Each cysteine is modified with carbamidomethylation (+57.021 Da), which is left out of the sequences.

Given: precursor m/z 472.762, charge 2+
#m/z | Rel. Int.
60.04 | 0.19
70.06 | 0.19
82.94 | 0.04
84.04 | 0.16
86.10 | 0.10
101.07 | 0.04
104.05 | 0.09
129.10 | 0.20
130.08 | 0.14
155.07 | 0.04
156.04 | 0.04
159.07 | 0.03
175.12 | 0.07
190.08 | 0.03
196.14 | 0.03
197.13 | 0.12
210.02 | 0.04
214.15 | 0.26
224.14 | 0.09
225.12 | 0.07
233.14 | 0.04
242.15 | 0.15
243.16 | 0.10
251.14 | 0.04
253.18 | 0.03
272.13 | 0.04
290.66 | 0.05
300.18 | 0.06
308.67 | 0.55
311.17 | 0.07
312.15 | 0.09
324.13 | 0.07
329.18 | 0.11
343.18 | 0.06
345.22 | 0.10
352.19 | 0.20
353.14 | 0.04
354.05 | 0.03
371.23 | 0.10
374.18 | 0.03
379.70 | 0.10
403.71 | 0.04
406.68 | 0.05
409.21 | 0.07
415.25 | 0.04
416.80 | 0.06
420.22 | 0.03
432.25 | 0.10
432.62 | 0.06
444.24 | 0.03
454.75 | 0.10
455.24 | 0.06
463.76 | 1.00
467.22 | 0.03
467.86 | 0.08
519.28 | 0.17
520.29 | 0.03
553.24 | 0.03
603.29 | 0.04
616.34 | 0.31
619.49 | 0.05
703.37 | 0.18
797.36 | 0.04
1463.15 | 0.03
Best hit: QLSPSSLGR
Certainty: secure
Modifications: none
Explained intensity: 65%
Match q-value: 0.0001
Measured neutral mass: 943.509 Da
Order not fixed by the main ion series: Q1-L2, L7-G8
Ion assignments: 60.04 is S immonium | 70.06 is P immonium | 84.04 is Q-17 immonium | 86.10 is L/I immonium | 101.07 is a1 | 175.12 is y1 | 214.15 is a2 | 224.14 is b2-18 | 225.12 is b2-17 | 242.15 is b2 | 251.14 is y5-18(2+) | 308.67 is y6(2+) | 311.17 is b3-18 | 312.15 is b3-17 | 329.18 is b3 | 343.18 is y7-18(2+) | 345.22 is y3 | 352.19 is y7(2+) | 409.21 is b4-17 | 432.25 is y4 | 463.76 is precursor-18(2+) | 519.28 is y5 | 616.34 is y6 | 703.37 is y7

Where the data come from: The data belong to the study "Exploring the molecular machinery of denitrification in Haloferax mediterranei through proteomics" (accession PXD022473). Organism(s): Haloferax mediterranei ATCC 33500. Sample details: strain: R-4 (ATCC 33500); material: membrane fraction (detergent micelles); genotype: wild type; treatment: anaerobic with 50 mM nitrate (denitrifying); time: 6 days anaerobic incubation; medium: 20% salt water with 0.5% yeast extract; extract: Triton X-100 solubilised membrane proteins; method: reversed-phase peptide LC, positive ESI QTOF, Auto MS/MS. The enzyme used for digestion was trypsin. Note that fragmentation was by CID.